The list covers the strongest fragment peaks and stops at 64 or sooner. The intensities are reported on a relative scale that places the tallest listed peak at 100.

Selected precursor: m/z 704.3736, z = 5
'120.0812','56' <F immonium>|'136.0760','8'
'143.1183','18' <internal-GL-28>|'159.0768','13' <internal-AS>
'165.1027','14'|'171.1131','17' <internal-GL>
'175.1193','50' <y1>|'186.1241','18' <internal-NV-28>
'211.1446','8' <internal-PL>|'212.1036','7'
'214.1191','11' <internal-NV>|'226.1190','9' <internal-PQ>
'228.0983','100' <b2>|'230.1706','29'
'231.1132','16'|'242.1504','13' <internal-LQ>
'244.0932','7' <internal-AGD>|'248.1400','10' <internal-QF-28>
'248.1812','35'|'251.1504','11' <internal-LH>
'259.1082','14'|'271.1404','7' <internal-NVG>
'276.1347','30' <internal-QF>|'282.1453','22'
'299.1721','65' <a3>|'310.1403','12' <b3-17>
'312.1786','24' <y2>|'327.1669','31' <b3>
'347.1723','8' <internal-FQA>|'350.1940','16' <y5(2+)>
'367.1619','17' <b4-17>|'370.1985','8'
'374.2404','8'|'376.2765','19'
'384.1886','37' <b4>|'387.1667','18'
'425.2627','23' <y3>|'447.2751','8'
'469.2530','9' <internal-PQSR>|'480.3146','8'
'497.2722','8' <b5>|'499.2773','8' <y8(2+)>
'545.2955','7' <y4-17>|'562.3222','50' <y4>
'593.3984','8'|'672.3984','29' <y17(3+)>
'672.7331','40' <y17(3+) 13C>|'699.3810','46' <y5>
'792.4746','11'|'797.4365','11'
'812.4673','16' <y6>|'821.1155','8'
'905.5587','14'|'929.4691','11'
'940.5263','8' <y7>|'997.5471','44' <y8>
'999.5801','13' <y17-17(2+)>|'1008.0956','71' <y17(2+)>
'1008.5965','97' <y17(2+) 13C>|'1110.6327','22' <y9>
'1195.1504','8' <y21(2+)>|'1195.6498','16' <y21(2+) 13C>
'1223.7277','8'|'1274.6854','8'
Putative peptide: (ac)-ANVGLQFQASAGDSDPQSRPLLLLGQLHHLHR
Conf.: 99%
Modified residues: acetylation on the N-terminus; Formula: C154H245N49O46; Share of listed intensity explained: 79%; Backbone bonds with an ion: 15 of 31; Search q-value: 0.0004; Protein's organism: Homo sapiens; Precursor neutral mass: 3516.832 Da; Stretches of unproven order: A1-N2, Q6-A11, G12-D15, P16-L23

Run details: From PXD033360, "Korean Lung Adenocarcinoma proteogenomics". Sample source (organism): Homo sapiens. The sample: material: lung tissue; clinical group: never-smoker lung adenocarcinoma without EGFR or ALK alteration; extract: tryptic peptides, high-pH reversed-phase fraction, global proteome; fraction: 1. Proteins were cut into peptides with trypsin. Data were collected with HCD fragmentation on Q Exactive.